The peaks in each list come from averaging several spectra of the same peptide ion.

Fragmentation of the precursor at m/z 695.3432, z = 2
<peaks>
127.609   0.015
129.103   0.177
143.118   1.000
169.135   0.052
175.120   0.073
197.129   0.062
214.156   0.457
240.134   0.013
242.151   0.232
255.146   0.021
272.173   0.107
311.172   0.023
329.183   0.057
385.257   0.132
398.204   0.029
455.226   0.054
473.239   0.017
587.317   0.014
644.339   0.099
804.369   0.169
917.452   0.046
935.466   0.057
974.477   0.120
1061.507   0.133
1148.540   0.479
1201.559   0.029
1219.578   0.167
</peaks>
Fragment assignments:
  175.12 y1 +R
  272.17 y2 +P
  385.26 y3 +L
  587.32 y5 +SD
  644.34 y6 +G
  804.37 y7 +C[+57.0215]
  917.45 y8 +L
  974.48 y9 +G
  1061.51 y10 +S
  1148.54 y11 +S
  1219.58 y12 +A
  242.15 b2 +[+57.0215]-IA
  329.18 b3 +S
  473.24 b5 +SG
  255.15 y2-NH3
  1201.56 y12-H2O
  311.17 b3-H2O
  398.20 b4-H2O
  455.23 b5-H2O
  143.12 a1
  214.16 a2
Matches:
1. [+57.0215]-IASSGLC[+57.0215]GSDLPR (very strong)
Formula: C56H96N18O21S
Calculated mass: 1388.6718 Da
Explained intensity: 90%
Bond coverage: 11 of 12
Source protein: Galactitol 1-phosphate 5-dehydrogenase (gatD, P0A9S3)
Residues: 32-44
Taxon: Escherichia coli
Order taken from the database: S9-D10

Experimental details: Organism: Escherichia coli. Tandem mass spectra were obtained by HCD.